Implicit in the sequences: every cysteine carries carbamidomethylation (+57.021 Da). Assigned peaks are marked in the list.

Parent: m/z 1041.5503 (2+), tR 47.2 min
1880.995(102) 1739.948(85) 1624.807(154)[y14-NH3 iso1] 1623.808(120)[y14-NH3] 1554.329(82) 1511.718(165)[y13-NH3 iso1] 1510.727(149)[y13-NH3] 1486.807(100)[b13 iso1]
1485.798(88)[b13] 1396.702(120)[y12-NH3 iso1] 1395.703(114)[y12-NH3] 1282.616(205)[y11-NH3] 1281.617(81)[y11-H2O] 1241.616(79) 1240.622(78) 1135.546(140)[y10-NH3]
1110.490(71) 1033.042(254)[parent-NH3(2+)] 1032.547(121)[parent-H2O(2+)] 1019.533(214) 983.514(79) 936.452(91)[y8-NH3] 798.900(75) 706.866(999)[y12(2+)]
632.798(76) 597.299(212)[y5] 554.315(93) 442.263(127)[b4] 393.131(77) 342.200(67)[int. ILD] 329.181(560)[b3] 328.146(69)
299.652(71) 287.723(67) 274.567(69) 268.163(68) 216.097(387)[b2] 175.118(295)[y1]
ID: TNLILDIFAQRAETSYAR, probable, 90%
Chemical formula: C92H148N26O29 | Theoretical neutral mass: 2081.0906 Da | Bonds covered: 6 of 17 | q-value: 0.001 | Protein: GTPase HflX (hflX, A5FKR3) | Position in protein: 108-125 | Taxon: Flavobacterium johnsoniae

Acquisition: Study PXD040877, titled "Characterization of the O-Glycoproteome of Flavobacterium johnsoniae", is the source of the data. Source species: Flavobacterium johnsoniae UW101. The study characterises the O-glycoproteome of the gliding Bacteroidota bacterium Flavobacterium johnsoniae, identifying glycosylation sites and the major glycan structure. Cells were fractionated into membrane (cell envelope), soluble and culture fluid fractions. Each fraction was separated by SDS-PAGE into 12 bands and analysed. Sample conditions: strain: UW101; extract: SDS-PAGE gel bands, trypsin digest. The protease used was trypsin. Spectra were acquired on Orbitrap Fusion Lumos.